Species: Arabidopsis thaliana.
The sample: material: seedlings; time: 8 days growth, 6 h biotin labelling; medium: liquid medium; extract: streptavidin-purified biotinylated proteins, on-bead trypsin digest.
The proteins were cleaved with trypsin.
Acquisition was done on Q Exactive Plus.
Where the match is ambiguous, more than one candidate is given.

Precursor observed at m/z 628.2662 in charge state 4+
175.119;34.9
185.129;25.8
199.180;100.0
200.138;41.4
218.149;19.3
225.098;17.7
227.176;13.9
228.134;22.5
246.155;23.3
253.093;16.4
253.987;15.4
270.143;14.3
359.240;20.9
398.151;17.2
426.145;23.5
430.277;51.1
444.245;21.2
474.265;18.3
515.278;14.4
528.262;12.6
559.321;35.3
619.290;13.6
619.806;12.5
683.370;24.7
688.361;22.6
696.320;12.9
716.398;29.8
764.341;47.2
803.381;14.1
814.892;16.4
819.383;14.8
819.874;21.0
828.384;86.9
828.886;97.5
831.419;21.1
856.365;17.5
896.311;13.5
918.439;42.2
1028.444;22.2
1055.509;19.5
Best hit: [Acetyl]-MDHPEDESHSEKQDDEEALAR
How sure: 99%
Formula: C100H152N30O44S; Theoretical neutral mass: 2509.0299 Da; Precursor error: +2.3 ppm; Matched intensity: 31%; Bonds covered: 10 of 20; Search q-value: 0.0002; Measured neutral mass: 2509.036 Da; Residues the ladder does not order: M1-H3, P4-E7, H9-D14
Explained peaks: 175.119 -> y1, 246.155 -> y2, 253.093 -> b4-H2O++, 359.240 -> y3, 398.151 -> a3, 426.145 -> b3, 430.277 -> y4, 559.321 -> y5, 688.361 -> y6, 764.341 -> y13++, 803.381 -> y7, 896.311 -> b7, 1028.444 -> y9-H2O